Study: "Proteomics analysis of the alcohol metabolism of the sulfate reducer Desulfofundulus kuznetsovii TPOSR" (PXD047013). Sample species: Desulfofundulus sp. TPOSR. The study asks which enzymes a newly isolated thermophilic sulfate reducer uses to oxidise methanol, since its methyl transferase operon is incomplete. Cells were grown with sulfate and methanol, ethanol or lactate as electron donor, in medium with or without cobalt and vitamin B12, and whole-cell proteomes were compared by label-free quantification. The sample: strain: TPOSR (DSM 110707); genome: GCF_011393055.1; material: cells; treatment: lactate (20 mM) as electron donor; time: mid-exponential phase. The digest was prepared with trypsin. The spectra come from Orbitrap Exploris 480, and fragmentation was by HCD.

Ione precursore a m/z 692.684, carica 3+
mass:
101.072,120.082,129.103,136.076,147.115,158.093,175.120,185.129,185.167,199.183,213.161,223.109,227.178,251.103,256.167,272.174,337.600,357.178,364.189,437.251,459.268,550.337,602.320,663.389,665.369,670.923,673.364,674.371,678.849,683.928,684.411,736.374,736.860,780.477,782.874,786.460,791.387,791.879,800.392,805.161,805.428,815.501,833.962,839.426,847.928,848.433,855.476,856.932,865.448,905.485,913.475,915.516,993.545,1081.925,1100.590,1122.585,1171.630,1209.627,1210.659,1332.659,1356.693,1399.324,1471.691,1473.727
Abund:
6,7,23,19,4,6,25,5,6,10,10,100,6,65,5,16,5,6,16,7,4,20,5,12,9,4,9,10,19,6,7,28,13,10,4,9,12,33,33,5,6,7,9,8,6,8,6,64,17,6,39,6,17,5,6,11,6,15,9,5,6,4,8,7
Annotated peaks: 223.109 (a2) | 251.103 (b2) | 856.932 (y14^2) | 913.475 (y15^2) | 800.392 (y13^2) | 791.879 (y13-NH3^2) | 175.120 (y1) | 550.337 (y4) | 678.849 (y11^2) | 136.076 (imm(Y)) | 865.448 (y7) | 993.545 (y8) | 364.189 (b3) | 1209.627 (y10) | 791.387 (y13-H2O^2) | 1122.585 (y9) | 199.183 (internal-IL-CO) | 213.161 (internal-IV) | 665.369 (y5) | 848.433 (y7-NH3) | 437.251 (y3) | 120.082 (imm(F)) | 101.072 (imm(Q)) | 847.928 (y14-H2O^2) | 1356.693 (y11) | 158.093 (y1-NH3) | 185.167 (internal-IV-CO) | 357.178 (internal-LQD) | 227.178 (internal-IL) | 459.268 (b4-H2O)
Proposed sequence: SYILQDFSEKEADIVYR 99%
Calculated mass: 2075.0211 Da; Explained intensity: 68%; Bond coverage: 12 of 16